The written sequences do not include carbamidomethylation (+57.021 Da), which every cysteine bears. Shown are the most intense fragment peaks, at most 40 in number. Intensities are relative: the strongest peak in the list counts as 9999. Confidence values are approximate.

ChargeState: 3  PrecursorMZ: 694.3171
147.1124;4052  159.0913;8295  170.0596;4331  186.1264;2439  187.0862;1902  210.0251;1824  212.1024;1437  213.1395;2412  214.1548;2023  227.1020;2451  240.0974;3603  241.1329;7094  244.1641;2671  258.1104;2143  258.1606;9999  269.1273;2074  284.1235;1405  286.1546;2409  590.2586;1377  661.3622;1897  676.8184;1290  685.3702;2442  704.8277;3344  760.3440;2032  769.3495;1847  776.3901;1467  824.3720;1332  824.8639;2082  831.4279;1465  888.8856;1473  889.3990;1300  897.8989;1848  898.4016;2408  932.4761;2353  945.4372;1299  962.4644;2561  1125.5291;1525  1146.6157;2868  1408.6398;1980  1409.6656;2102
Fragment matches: 147.1124 = y1 +K, 661.3622 = y5, 776.3901 = y6 +D, 962.4644 = y7 +W, 1125.5291 = y8 +Y, 1408.6398 = y11 +GPE, 704.8277 = y11²⁺, 769.3495 = y12²⁺ +E, 897.8989 = y14²⁺ +EQ, 286.1546 = b2 +WV, 945.4372 = y7-NH3, 760.3440 = y12-H2O²⁺, 824.3720 = y13-H2O²⁺, 824.8639 = y13-NH3²⁺, 888.8856 = y14-H2O²⁺, 258.1606 = a2, 227.1020 = internal PE, 240.0974 = internal EQ-H2O, 258.1104 = internal EQ, 284.1235 = internal EGP, 159.0913 = imm W, 898.4016 = y14²⁺+i
Sequence: WVEQEGPEYWDRETQK isolated at M+1 (confidence 0.90)
Formula: C93H130N24O31
Calculated monoisotopic mass: 2078.9334 Da
Share of listed intensity explained: 59%
Source protein: HLA class I histocompatibility antigen, C alpha chain (HLA-C, P10321)
Protein positions: 75-90
Neutral mass: 2079.929 Da (M+1 peak)

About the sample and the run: The sample originates from Homo sapiens. MS2 fragmentation method: HCD.